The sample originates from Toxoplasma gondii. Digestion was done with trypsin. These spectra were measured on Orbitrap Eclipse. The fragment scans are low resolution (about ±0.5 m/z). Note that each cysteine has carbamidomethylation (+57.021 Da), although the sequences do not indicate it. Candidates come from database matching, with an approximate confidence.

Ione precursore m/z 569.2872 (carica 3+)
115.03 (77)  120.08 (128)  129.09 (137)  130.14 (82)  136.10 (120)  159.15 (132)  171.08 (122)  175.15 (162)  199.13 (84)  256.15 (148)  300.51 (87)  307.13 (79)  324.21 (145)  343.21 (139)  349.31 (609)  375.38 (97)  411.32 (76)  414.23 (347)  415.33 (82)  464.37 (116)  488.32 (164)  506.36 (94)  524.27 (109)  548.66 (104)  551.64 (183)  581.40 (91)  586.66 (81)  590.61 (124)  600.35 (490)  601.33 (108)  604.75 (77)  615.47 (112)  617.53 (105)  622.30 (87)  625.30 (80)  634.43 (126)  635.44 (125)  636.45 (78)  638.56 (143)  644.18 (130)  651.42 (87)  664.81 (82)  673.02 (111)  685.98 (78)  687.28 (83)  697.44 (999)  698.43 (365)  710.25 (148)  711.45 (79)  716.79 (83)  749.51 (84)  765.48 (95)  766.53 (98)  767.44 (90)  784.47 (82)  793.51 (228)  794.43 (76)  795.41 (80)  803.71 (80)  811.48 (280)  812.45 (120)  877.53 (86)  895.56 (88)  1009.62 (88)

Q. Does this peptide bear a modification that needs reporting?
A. No, nothing to report.

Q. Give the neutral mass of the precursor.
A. The neutral mass is 1704.840 Da, from (m/z − 1.00728) × 3.

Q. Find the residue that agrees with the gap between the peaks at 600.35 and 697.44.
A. The difference is 97.09, which corresponds to proline (P), residue mass 97.05.

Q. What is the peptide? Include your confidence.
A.
1. WHSLGETPTPWAPAR, firm

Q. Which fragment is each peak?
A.
| m/z | ion |
|---|---|
| 697.44 | y6 |
| 349.31 | y6(2+) |
| 600.35 | y5 |
| 698.43 | y6 iso1 |
| 414.23 | y4 |
| 811.48 | b7 |
| 175.15 | y1 |
| 324.21 | b2 |
| 343.21 | y3 |
| 159.15 | imm. W |
| 812.45 | b7 iso1 |
| 524.27 | b4 |
| 601.33 | y5 iso1 |
| 766.53 | b14(2+) |
| 581.40 | b5 |
| 895.56 | y8 |
| 1009.62 | b9 |
| 877.53 | y8-H2O |
| 415.33 | y4 iso1 |
| 307.13 | b2-NH3 |
| 411.32 | b3 |

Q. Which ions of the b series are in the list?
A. b2, b3, b4, b5, b7, b9 and b14.

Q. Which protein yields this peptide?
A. Uncharacterized protein (TGME49_234250, S8ETW5), residues 1519 to 1533.

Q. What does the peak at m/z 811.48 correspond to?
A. The ion b7 accounts for m/z 811.48: the first 7 residues (WHSLGET), charge 1+.